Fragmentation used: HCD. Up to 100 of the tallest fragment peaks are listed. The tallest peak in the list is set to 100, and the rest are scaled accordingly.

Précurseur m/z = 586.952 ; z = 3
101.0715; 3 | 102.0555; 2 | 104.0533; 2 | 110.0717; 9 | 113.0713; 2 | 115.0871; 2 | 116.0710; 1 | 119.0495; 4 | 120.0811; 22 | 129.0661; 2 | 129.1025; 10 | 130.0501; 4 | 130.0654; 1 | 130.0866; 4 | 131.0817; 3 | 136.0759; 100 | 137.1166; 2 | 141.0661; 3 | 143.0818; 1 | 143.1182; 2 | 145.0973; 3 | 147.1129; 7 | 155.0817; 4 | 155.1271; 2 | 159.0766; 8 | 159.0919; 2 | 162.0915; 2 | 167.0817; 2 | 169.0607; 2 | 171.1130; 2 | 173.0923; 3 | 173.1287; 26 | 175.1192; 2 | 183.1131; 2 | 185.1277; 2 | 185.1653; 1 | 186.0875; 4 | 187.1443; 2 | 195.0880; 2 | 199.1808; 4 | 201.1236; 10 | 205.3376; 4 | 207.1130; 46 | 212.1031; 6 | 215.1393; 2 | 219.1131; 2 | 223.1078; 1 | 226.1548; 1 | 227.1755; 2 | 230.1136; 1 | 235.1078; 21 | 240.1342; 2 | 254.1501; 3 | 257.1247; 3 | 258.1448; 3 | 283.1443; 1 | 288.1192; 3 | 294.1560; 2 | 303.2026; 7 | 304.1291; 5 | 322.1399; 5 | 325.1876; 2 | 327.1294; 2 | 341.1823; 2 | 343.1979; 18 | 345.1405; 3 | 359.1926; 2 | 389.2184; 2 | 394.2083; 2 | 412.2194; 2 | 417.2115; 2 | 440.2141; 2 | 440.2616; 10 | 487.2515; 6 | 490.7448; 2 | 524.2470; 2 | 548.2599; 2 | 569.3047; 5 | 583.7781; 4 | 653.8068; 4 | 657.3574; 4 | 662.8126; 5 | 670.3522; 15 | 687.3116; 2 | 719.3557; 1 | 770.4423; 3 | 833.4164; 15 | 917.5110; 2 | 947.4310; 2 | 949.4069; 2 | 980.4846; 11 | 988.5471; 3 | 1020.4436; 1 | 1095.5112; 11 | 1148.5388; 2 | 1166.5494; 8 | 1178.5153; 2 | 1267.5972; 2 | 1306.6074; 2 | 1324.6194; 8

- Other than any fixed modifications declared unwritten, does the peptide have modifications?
  No, nothing to report.

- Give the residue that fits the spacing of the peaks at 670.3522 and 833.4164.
  The gap equals 163.0642 and corresponds to tyrosine (Y), which has a residue mass of 163.0633.

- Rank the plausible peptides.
  1. YASLGTADFYTEHGVK	99%

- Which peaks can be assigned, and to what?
  102.0555 → Imm-E
110.0717 → Imm-H
120.0811 → Imm-F
129.1025 → y1-H2O
130.0866 → y1-NH3
131.0817 → int. AS-CO
136.0759 → Imm-Y
141.0661 → int. AS-H2O
143.1182 → int. LG-CO
145.0973 → int. TA-CO
147.1129 → y1
155.0817 → int. TA-H2O
159.0766 → int. AS
171.1130 → int. LG
173.0923 → int. TA
173.1287 → int. SL-CO
183.1131 → int. SL-H2O
195.0880 → int. HG
201.1236 → int. SL
207.1130 → a2
212.1031 → int. GTA-H2O
230.1136 → int. GTA
235.1078 → b2
240.1342 → int. SLG-H2O
258.1448 → int. SLG
288.1192 → int. TAD
294.1560 → int. HGV
303.2026 → y3
304.1291 → b3-H2O
322.1399 → b3
343.1979 → int. LGTA
345.1405 → int. GTAD
359.1926 → int. SLGT
417.2115 → y7(2+)
440.2616 → y4
490.7448 → y8(2+)
548.2599 → y9(2+)
569.3047 → y5
583.7781 → y10(2+)
653.8068 → y12-H2O(2+)
662.8126 → y12(2+)
670.3522 → y6
719.3557 → y13(2+)
833.4164 → y7
980.4846 → y8
1095.5112 → y9
1148.5388 → y10-H2O
1166.5494 → y10
1267.5972 → y11
1306.6074 → y12-H2O
1324.6194 → y12

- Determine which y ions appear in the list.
  y1, y3, y4, y5, y6, y7, y8, y9, y10, y11, y12 and y13.